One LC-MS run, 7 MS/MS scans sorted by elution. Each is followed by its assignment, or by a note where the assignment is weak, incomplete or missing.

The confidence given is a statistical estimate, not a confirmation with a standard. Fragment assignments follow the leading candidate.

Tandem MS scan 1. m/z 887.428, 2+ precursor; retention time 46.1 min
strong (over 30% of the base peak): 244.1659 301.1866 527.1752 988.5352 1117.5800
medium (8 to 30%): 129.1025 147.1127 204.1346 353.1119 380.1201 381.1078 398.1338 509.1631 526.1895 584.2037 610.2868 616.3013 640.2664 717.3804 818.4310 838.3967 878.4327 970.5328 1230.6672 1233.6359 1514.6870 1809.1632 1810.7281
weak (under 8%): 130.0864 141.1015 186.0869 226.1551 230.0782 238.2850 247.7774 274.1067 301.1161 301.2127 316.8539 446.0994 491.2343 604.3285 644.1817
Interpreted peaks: 147.1127: y1, 244.1659: y2, 717.3804: y6, 818.4310: y7, 988.5352: y9, 1117.5800: y10, 1230.6672: y11, 186.0869: b2, 301.1161: b3, 129.1025: y1-18, 130.0864: y1-17, 226.1551: y2-18, 970.5328: y9-18, 398.1338: b4-17, 526.1895: b5-18, 527.1752: b5-17, 640.2664: b6-17, 878.4327: precursor-18(2+), 230.0782: DN internal, 274.1067: TD[Carbamidomethyl] internal
What it could be:
1) QGDNEIEGLTD[Carbamidomethyl]TTVPK: more likely than not, 70%

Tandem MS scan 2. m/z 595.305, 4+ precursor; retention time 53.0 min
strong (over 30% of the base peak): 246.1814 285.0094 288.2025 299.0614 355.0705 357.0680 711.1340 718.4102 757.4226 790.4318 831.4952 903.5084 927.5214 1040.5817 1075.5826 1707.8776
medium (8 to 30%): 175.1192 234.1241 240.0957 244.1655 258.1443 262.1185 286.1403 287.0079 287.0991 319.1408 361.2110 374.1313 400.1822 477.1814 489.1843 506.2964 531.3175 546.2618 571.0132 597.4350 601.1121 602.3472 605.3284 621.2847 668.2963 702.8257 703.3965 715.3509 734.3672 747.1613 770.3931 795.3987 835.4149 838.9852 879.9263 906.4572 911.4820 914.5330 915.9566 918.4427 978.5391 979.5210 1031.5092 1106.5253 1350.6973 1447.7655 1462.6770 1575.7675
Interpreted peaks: 246.1814: y2, 361.2110: y3, 531.3175: y5, 602.3472: y6, 703.3965: y7, 790.4318: y8, 903.5084: y9, 1040.5817: y10, 1350.6973: y12, 879.9263: b15-18(2+), 286.1403: AVD internal
What it could be:
1) ASNDLINKD[Carbamidomethyl]FYHLSTAAVDVK: less likely, 25%
2) ASND[Carbamidomethyl]LINKDFYHLSTAAVDVK: less likely, 20%
3) ASNDLINK[Carbamidomethyl]DFYHLSTAAVDVK: less likely, 15%
4) [Carbamidomethyl]-ASNDLINKDFYHLSTAAVDVK: less likely, 10%
The fragments leave the site open.

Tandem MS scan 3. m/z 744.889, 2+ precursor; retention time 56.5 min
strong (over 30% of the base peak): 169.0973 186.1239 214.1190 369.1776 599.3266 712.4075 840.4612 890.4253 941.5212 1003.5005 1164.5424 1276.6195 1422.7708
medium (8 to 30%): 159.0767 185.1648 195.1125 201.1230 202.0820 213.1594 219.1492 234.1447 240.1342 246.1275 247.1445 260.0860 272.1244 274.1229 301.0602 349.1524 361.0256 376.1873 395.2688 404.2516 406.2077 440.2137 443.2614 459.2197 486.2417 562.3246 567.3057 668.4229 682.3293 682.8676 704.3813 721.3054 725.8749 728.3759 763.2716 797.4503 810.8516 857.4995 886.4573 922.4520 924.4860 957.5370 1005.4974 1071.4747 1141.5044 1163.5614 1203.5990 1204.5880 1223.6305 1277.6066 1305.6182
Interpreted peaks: 890.4253: y7, 1003.5005: y8, 1276.6195: y10, 213.1594: b2, 886.4573: b8, 185.1648: a2
What it could be:
1) VILC[Carbamidomethyl]IGETLEE[Carbamidomethyl]R: less likely, 15%
2) VILC[Carbamidomethyl]IGETLE[Carbamidomethyl]ER: less likely, 15%
3) VILC[Carbamidomethyl]IGE[Carbamidomethyl]TLEER: less likely, 10%
The fragments leave the site open.

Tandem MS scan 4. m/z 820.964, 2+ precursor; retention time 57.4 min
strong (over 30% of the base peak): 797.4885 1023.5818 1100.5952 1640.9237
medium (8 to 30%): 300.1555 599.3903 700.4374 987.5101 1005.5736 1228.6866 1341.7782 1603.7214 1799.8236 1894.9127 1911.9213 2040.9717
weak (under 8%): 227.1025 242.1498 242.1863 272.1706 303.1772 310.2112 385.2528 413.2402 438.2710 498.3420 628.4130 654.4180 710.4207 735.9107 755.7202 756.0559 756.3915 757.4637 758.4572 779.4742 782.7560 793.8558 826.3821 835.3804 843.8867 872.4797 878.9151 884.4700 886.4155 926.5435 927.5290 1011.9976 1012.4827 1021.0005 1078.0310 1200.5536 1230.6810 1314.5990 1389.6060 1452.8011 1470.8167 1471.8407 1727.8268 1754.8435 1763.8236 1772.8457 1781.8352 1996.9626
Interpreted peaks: no assignments
What it could be: none found

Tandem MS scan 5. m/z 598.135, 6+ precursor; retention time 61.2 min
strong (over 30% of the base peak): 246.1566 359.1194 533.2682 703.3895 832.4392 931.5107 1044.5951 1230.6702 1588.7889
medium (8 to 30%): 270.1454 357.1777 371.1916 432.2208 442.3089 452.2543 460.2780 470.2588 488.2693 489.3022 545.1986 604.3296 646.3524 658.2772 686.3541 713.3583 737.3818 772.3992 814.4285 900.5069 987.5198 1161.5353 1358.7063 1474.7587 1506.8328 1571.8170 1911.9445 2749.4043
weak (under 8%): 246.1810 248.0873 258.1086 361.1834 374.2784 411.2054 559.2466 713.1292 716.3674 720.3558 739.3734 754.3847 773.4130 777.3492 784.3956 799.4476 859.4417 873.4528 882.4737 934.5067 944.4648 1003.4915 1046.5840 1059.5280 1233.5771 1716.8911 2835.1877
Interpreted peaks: no assignments
What it could be: no confident match

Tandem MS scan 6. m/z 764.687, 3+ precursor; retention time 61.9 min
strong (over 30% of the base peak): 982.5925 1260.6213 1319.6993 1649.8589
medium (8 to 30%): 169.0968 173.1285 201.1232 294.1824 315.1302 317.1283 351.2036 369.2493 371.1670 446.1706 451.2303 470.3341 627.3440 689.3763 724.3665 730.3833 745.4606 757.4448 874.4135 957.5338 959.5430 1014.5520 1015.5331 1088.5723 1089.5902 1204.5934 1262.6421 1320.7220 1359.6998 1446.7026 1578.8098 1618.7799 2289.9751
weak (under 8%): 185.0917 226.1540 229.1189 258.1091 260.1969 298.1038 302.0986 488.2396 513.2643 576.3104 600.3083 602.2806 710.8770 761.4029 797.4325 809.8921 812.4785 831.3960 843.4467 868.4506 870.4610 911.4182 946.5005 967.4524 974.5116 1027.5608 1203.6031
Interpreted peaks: 294.1824: y2, 627.3440: y5, 812.4785: y6, 959.5430: y7, 1088.5723: y8, 1203.6031: y9, 1260.6213: y10, 1359.6998: y11, 1618.7799: y14, 809.8921: y14(2+), 874.4135: y15(2+), 317.1283: b3, 446.1706: b4, 302.0986: EGD internal, 315.1302: GQE internal
What it could be:
1) MGQEVEGDSVGDEFK[Carbamidomethyl]GYIFK: more likely than not, 70%

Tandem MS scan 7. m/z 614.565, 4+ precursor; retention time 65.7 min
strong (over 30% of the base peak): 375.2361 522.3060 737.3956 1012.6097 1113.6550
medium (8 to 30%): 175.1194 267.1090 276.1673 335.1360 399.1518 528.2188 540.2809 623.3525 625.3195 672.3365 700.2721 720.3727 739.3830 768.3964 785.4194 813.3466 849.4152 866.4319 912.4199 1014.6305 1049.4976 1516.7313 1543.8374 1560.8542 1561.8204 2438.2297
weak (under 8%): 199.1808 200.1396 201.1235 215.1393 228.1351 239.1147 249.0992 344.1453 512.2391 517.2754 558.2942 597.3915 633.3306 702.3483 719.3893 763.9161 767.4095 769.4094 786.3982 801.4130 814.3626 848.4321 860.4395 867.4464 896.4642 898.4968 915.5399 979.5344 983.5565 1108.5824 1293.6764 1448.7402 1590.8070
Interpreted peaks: 175.1194: y1, 276.1673: y2, 375.2361: y3, 522.3060: y4, 623.3525: y5, 737.3956: y6, 866.4319: y7, 979.5344: y8, 1293.6764: y11, 1543.8374: y13, 267.1090: b2, 528.2188: b5, 700.2721: b6, 813.3466: b7, 912.4199: b8, 1049.4976: b9, 719.3893: y6-18, 720.3727: y6-17, 848.4321: y7-18, 849.4152: y7-17, 517.2754: y9-17(2+), 763.9161: y13-17(2+), 249.0992: b2-18, 786.3982: b14-18(2+), 239.1147: a2, 201.1235: VT internal
What it could be:
1) HEGGFD[Carbamidomethyl]LVHIKDALENTFVTR: highly likely, 90%

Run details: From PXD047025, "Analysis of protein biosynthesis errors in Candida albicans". In terms of species, the sample is from Candida albicans. Experimental condition: strain: T0; genotype: wild type; material: cells; medium: YPD; time: exponential phase (OD 1.0-1.5). The protease here was trypsin. The spectra were recorded on Q Exactive.